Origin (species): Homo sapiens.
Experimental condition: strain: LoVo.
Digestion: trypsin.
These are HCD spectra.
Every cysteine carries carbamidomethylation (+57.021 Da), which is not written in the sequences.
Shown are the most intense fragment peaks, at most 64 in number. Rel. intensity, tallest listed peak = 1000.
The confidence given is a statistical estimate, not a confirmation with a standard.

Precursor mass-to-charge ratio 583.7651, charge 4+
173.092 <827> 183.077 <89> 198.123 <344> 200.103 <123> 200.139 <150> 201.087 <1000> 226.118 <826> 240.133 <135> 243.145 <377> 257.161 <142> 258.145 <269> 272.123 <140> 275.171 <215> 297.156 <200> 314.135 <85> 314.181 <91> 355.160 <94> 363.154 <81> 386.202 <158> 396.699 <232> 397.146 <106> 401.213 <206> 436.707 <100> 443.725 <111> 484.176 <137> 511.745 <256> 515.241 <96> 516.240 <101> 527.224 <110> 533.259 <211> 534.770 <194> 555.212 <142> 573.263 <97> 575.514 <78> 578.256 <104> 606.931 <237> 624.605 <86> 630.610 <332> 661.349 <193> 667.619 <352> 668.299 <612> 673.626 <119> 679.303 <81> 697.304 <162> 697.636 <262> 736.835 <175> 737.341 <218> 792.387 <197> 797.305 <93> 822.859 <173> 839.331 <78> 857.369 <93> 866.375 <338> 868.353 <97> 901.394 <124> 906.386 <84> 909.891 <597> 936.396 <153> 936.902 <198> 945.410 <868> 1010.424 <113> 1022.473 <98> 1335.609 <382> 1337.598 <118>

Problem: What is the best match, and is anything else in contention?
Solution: [Carbamyl]-AKAEASSGDHPTDTEMKEEQK (high)

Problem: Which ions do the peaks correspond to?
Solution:
int(AE-CO) 173.092
int(AE-H2O) 183.077
int(KA) 200.139
int(AE) 201.087
b2-NH3+ 226.118
b2+ 243.145
y2-H2O+ 257.161
y2-NH3+ 258.145
int(AEA) 272.123
y2+ 275.171
b3-NH3+ 297.156
int(PTD) 314.135
b3+ 314.181
y3-H2O+ 386.202
y6++ 396.699
int(SGDH) 397.146
y8++ 511.745
y4-H2O+ 515.241
y4+ 533.259
y16+++ 606.931
y17+++ 630.610
y5+ 661.349
y11++ 668.299
y18+++ 673.626
y19+++ 697.304
y19+++ isotope 697.636
y12++ 736.835
y12++ isotope 737.341
y6+ 792.387
y14++ 822.859
y15-H2O++ 857.369
y15++ 866.375
y16++ 909.891
y17-H2O++ 936.396
y17-NH3++ 936.902
y17++ 945.410
y8+ 1022.473
y11+ 1335.609

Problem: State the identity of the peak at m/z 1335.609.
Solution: m/z 1335.609 is identified as y11+, representing the last 11 residues (PTDTEMKEEQK), charge 1+.